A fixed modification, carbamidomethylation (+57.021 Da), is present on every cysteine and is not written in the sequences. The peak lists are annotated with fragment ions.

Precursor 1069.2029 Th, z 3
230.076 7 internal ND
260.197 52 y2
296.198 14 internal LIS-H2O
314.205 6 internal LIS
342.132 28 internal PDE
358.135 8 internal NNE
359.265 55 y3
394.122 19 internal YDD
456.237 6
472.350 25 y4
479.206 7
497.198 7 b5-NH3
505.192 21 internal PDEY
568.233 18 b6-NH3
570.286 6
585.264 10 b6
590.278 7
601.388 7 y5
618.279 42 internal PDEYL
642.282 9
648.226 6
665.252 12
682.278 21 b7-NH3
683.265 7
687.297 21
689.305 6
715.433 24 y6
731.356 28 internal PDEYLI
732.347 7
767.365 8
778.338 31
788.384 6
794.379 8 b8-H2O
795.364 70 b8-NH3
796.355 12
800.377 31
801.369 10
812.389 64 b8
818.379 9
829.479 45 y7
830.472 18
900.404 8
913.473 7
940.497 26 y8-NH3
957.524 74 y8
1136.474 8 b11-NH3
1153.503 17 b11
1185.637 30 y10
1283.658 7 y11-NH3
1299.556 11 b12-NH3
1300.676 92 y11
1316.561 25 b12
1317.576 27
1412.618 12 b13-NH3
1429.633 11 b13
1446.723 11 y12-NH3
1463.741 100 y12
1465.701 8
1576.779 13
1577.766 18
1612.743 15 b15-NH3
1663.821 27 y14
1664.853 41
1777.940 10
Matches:
- GINDNANLPDEYLISIYDDIQNNEIVLK, probability 99%
Modified residues: none
Calculated mass: 3204.5827 Da
Share of listed intensity explained: 75%
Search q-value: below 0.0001
Protein match: SEC7 domain-containing protein (SMACR_09048, A0A8S8ZE57)
Protein's organism: Sordaria macrospora

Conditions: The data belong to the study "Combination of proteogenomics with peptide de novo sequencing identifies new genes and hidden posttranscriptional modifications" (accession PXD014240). The sample derives from Sordaria macrospora. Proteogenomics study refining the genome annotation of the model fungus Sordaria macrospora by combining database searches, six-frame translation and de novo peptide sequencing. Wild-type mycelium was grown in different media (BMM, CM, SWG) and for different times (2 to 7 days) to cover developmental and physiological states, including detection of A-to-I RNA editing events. Recorded for this sample: strain: R19027 (wild type); genotype: wild type; genome: PRJNA391581; material: mycelium; time: 7 days; medium: BMM liquid medium; method: trypsin digestion, pH 8. Digestion enzyme: trypsin.